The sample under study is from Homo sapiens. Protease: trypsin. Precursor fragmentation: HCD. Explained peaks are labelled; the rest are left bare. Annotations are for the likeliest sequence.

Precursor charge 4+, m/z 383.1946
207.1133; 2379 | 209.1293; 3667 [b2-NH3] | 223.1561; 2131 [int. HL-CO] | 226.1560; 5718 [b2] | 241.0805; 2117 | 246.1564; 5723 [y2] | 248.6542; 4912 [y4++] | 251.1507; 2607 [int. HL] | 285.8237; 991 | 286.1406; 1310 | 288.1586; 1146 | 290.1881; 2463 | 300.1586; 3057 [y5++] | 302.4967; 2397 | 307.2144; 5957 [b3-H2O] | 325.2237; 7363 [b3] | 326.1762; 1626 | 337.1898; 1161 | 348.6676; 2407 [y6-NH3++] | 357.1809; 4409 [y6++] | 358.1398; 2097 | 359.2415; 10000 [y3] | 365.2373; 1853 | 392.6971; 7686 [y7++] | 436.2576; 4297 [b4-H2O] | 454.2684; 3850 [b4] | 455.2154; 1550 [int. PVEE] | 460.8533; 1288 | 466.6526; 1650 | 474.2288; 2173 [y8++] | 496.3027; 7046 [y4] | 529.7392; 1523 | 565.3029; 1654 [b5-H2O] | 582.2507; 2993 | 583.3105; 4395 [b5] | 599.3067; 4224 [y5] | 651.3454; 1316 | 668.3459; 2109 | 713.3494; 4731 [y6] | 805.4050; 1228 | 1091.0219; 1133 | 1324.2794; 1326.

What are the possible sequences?
* KPVEEYANCHLAR (high, 99%)